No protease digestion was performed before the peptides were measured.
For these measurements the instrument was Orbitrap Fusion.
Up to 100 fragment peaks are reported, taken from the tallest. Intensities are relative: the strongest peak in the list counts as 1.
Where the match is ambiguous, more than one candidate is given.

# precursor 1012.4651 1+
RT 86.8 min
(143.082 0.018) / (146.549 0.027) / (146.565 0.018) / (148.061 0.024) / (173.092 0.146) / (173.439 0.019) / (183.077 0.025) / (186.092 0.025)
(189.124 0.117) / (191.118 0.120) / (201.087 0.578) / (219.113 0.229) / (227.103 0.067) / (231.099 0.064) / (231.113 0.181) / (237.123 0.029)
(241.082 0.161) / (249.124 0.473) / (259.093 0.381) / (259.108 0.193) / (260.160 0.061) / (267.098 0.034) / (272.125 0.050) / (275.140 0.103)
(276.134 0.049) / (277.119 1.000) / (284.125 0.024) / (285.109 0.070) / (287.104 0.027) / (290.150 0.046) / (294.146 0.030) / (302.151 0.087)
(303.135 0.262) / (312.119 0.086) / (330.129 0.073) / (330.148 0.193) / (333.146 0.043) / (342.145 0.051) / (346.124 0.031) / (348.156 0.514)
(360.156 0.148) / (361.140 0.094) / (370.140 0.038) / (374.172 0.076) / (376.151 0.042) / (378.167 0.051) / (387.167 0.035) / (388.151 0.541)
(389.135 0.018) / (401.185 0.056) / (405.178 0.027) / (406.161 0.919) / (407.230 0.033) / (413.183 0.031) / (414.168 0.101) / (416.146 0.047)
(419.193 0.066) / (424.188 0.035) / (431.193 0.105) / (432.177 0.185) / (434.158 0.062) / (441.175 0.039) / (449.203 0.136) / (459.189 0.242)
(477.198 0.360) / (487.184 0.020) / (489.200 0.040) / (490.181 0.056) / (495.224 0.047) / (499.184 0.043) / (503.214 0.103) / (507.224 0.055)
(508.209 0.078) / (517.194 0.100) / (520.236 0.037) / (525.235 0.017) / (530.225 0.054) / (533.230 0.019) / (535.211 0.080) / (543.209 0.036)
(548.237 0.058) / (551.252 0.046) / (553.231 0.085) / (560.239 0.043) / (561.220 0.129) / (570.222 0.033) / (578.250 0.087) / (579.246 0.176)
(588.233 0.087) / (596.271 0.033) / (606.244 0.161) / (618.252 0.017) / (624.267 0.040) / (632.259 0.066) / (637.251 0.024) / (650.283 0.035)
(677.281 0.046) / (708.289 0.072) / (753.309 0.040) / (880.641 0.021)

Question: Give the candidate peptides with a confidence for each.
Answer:
  AEFEEFAGL | 0.99

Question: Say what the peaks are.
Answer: y2 +GL = 189.124; y3 +A = 260.160; y4 +F = 407.230; b2 +AE = 201.087; b3 +F = 348.156; b4 +E = 477.198; b5 +E = 606.244; b6 +F = 753.309; b4-18 = 459.189; b5-18 = 588.233; a2 = 173.092; a4 = 449.203; a5 = 578.250; FAG internal = 276.134; EFE-18 internal = 388.151; EFAG internal = 405.178; EFE internal = 406.161; FEEF internal = 553.231

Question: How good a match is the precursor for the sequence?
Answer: The calculated m/z comes out at 1012.4622, for an error of +2.9 ppm.